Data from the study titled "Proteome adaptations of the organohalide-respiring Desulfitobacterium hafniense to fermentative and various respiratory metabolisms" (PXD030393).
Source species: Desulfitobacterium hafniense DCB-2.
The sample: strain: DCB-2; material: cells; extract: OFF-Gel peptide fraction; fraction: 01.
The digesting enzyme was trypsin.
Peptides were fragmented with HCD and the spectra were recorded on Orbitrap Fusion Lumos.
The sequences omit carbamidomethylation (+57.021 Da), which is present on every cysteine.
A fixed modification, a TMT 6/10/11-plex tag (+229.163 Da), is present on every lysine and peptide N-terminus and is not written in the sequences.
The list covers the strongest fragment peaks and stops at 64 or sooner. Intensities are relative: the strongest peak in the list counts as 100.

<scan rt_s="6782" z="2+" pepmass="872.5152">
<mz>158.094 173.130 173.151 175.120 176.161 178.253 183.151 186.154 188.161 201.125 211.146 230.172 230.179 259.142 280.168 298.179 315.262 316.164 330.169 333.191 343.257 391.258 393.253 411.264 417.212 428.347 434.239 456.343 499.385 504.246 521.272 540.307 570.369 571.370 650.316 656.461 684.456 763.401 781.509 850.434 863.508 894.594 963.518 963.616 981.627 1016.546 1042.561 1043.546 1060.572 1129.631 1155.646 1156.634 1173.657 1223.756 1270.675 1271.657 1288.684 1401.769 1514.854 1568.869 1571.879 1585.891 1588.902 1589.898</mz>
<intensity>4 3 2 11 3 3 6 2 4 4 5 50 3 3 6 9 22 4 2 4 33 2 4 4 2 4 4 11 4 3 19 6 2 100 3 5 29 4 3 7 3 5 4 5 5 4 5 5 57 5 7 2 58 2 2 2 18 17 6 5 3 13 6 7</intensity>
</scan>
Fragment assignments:
175.12: y1+
333.19: y3+
434.24: y4+
521.27: y5+
650.32: y6+
763.40: y7+
850.43: y8+
963.52: y9+
1060.57: y10+
1173.66: y11+
1288.68: y12+
1401.77: y13+
343.26: b1+
456.34: b2+
571.37: b3+
684.46: b4+
781.51: b5+
894.59: b6+
981.63: b7+
1223.76: b9+
158.09: y1-NH3+
259.14: y2-NH3+
316.16: y3-NH3+
417.21: y4-NH3+
504.25: y5-NH3+
1042.56: y10-H2O+
1043.55: y10-NH3+
1155.65: y11-H2O+
1156.63: y11-NH3+
1270.68: y12-H2O+
1271.66: y12-NH3+
963.62: b7-H2O+
315.26: a1+
428.35: a2+
656.46: a4+
863.51: parent-H2O++
173.13: int(IS-CO)
183.15: int(IP-CO)
201.13: int(IS)
211.15: int(IP)
280.17: int(PIS-H2O)
298.18: int(PIS)
330.17: int(SLE)
411.26: int(IPIS)
540.31: int(PISLE)
230.17: intact tag
Proposed sequence: LIDIPISLESTGTR - high
Modified residues: only the fixed ones; Molecular formula: C74[13C]4H135N18[15N]O25; Mass error: +10.2 ppm; Intensity explained: 88%; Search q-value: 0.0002; Protein: ATPase AAA-type core domain-containing protein (Dhaf_4680, B8FXS6); Taxon: Desulfitobacterium hafniense; Observed mass: 1743.016 Da